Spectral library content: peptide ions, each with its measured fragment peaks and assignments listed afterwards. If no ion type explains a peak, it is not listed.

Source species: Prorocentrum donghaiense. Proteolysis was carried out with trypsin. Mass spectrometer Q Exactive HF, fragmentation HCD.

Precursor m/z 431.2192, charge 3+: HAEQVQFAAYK
101.0711 60 Imm-Q
110.0714 88 Imm-H
120.0808 90 Imm-F
129.1020 51 y1-H2O
130.0863 26 y1-NH3
136.0751 53 Imm-Y
147.1123 62 y1
181.1081 7 a2
191.1168 7 int. FA-CO
209.1028 90 b2
219.1122 25 int. FA
228.1318 6 int. QV
290.1490 26 int. FAA
310.1766 42 y2
320.1339 22 b3-H2O
338.1461 26 b3
381.2117 28 y3
438.2052 7 a4
452.2476 21 y4
466.2028 100 b4
537.2776 7 a5
565.2652 20 b5
599.3188 32 y5
710.3475 22 y6-NH3
Assignment confidence: confident

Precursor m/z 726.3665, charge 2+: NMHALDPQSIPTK
101.0710 6 Imm-Q
110.0713 69 Imm-H
129.1020 33 y1-H2O
130.0862 13 y1-NH3
147.1125 38 y1
171.1120 11 int. PT-CO
199.1072 13 int. PT
209.1032 17 int. HA
218.0949 7 a2
226.1176 13 int. PQ
248.1599 17 y2
269.1058 6 int. MH
295.1392 7 int. PQS-H2O
313.1490 6 int. PQS
327.2029 10 y3-H2O
345.2121 100 y3
365.1382 23 b3-H2O
383.1487 32 b3
426.2333 6 int. PQSI
437.2143 20 int. HALD
454.1836 25 b4
567.2702 10 b5
682.2968 30 b6
770.4388 37 y7
885.4708 8 y8
976.4333 7 b9-H2O
1069.5890 13 y10
Assignment confidence: confident

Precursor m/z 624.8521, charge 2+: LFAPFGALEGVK
120.0808 80 Imm-F
129.1021 33 y1-H2O
130.0862 12 y1-NH3
141.1021 11 int. AP-CO
147.1125 21 y1
169.0966 12 int. AP
217.1340 32 int. PF-CO
233.1643 100 a2
245.1286 13 int. PF
261.1590 82 b2
303.2023 12 y3
373.1860 10 int. APFG
432.2452 7 y4
459.2595 9 y9²⁺
545.3300 7 y5
673.3858 31 y7
820.4547 25 y8
917.5073 42 y9
988.5461 16 y10
Assignment confidence: confident